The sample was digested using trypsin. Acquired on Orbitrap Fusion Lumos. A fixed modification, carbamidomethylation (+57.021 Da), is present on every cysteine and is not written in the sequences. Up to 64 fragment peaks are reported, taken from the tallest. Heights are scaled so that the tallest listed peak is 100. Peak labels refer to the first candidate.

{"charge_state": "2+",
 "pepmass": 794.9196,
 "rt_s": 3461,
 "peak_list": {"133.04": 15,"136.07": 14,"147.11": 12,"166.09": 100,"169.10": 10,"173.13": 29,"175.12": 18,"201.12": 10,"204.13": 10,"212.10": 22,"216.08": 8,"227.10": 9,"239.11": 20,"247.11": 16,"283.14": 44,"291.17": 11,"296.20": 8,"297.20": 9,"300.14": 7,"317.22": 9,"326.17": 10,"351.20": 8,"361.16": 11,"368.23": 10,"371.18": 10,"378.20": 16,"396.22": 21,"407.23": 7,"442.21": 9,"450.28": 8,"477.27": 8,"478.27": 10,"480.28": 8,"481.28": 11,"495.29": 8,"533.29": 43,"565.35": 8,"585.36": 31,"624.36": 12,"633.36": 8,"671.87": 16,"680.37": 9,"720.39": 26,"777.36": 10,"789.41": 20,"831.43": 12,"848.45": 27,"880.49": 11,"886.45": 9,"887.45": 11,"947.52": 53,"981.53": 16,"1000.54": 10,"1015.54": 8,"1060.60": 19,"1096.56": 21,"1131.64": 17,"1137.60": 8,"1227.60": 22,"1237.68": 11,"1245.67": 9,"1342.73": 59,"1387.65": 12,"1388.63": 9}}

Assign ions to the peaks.
147.11 y1 +K
204.13 y2 +G
291.17 y3 +S
378.20 y4 +S
477.27 y5 +V
633.36 y7 +VG
720.39 y8 +S
848.45 y9 +Q
947.52 y10 +V
1060.60 y11 +I
1131.64 y12 +A
1245.67 y13 +N
1342.73 y14 +P
671.87 y14²⁺
247.11 b2 +VM[Oxidation]
283.14 int PNA
396.22 int PNAI
495.29 int PNAIV

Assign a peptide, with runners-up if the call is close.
{"VM[Oxidation]PNAIVQSVGVSSGK": "99%"}

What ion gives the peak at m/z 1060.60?
The peak at m/z 1060.60 belongs to y11, i.e. the last 11 residues (IVQSVGVSSGK), charge 1+.